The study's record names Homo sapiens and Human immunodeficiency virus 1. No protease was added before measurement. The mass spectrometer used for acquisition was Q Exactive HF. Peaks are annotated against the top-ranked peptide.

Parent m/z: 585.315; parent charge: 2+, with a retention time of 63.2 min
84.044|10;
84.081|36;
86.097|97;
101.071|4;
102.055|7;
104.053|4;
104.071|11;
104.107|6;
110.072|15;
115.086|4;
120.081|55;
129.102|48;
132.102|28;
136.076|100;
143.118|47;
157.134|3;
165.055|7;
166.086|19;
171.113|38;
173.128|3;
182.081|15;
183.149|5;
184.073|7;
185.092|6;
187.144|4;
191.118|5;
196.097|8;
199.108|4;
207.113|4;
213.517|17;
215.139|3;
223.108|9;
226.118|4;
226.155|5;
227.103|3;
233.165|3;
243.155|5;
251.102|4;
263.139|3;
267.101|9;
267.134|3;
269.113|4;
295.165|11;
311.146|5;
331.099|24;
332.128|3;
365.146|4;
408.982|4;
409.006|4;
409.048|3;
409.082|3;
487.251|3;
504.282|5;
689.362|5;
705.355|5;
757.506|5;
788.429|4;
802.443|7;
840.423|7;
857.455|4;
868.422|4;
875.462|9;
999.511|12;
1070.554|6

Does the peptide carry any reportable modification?
No, none.

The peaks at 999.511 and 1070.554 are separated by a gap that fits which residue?
The distance between the peaks is 71.043, which fits the residue mass of alanine (A), 71.037.

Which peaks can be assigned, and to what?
{"84.08": "imm. K-NH3", "86.10": "imm. L/I", "120.08": "imm. F", "132.10": "y1", "136.08": "imm. Y", "143.12": "a2", "171.11": "b2", "223.11": "internal SY-CO", "251.10": "internal SY", "295.17": "y2", "365.15": "internal NSY", "504.28": "internal FDKI", "788.43": "b7", "857.46": "b8-H2O", "875.46": "b8", "999.51": "y8", "1070.55": "y9"}

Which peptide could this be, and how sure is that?
VAFDKINSYL (prob. 99%)

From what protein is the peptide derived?
Nesprin-1 (SYNE1, Q8NF91, Homo sapiens), residues 7137 to 7146.

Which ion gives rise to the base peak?
m/z: 136.076 | Ion: imm. Y | Description: the immonium ion of tyrosine

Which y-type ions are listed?
y1, y2, y8 and y9.

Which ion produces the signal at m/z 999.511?
The ion at m/z 999.511 is y8, corresponding to the last 8 residues (FDKINSYL), charge 1+.